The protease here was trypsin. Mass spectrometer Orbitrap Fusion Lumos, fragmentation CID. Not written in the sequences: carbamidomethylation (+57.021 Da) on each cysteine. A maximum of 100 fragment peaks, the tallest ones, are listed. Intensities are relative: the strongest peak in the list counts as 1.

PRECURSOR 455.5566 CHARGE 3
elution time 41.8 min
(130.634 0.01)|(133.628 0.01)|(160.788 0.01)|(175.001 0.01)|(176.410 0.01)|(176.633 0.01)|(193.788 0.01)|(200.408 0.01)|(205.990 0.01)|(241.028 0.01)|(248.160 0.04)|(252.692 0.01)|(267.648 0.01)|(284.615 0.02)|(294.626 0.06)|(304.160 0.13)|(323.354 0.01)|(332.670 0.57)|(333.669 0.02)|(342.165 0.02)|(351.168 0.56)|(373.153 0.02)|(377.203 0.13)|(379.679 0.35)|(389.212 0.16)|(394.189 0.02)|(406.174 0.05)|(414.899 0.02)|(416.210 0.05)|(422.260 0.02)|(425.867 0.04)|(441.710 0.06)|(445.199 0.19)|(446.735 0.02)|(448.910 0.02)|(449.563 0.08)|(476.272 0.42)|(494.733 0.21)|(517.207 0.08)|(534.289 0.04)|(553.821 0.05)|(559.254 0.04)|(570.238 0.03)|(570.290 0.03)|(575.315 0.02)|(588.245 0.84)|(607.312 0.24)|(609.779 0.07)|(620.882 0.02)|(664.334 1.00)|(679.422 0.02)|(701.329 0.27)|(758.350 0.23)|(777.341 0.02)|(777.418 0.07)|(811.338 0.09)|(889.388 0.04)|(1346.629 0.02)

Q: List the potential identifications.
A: MQQEALGMVETK
Estimated confidence: 99%
Other possibilities: n/a

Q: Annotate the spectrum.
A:
- y2, 248.160
- y3, 377.203
- y4, 476.272
- y5, 607.312
- y5^2, 304.160
- y6, 664.334
- y6^2, 332.670
- y7, 777.418
- y7^2, 389.212
- b4, 517.207
- b5, 588.245
- b6, 701.329
- b7, 758.350
- b8, 889.388
- b5-H2O, 570.238

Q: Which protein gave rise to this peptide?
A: Bacterial microcompartment shell protein PduA (pduA, P0A1C7, Salmonella typhimurium), residues 1 to 12; the same sequence is also encoded elsewhere (other genes: 3).